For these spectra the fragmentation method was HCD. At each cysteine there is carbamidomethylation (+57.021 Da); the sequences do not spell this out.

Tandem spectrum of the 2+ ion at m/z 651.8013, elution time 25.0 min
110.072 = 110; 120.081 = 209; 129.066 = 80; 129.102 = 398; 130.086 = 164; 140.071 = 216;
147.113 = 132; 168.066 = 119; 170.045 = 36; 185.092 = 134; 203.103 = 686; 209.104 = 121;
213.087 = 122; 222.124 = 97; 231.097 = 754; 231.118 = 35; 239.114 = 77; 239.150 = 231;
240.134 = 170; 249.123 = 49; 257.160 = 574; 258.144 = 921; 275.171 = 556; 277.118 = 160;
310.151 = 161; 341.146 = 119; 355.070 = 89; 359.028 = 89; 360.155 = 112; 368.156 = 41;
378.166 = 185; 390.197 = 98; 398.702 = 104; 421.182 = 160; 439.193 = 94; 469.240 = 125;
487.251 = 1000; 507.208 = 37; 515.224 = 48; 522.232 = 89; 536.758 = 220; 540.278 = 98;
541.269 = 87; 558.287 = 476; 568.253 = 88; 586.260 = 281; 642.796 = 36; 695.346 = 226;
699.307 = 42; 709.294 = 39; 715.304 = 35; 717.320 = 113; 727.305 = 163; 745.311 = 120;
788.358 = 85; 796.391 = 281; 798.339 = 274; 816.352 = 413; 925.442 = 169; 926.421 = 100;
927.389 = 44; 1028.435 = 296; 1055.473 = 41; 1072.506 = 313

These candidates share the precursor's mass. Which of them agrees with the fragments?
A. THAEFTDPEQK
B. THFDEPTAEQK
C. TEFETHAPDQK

The answer is C.

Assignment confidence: very high, 99%
Annotation: Imm-H 110.072; Imm-F 120.081; y(1)-H2O 129.102; y(1)-NH3 130.086; y(1) 147.113; a(2) 203.103; internal-HA 209.104; b(2)-H2O 213.087; b(2) 231.097; internal-TH 239.114; internal-EF-CO 249.123; y(2)-H2O 257.160; y(2)-NH3 258.144; y(2) 275.171; internal-EF 277.118; internal-THA 310.151; internal-PDQ 341.146; b(3)-H2O 360.155; internal-ETH 368.156; b(3) 378.166; y(3) 390.197; y(7)²⁺ 398.702; internal-HAPD 421.182; internal-ETHA 439.193; y(4)-H2O 469.240; y(4) 487.251; b(4) 507.208; internal-FETH 515.224; y(9)²⁺ 536.758; y(5)-H2O 540.278; y(5) 558.287; precursor-H2O²⁺ 642.796; y(6) 695.346; a(6) 717.320; b(6)-H2O 727.305; b(6) 745.311; a(7) 788.358; y(7) 796.391; b(7)-H2O 798.339; b(7) 816.352; y(8) 925.442; b(9) 1028.435; y(9)-NH3 1055.473; y(9) 1072.506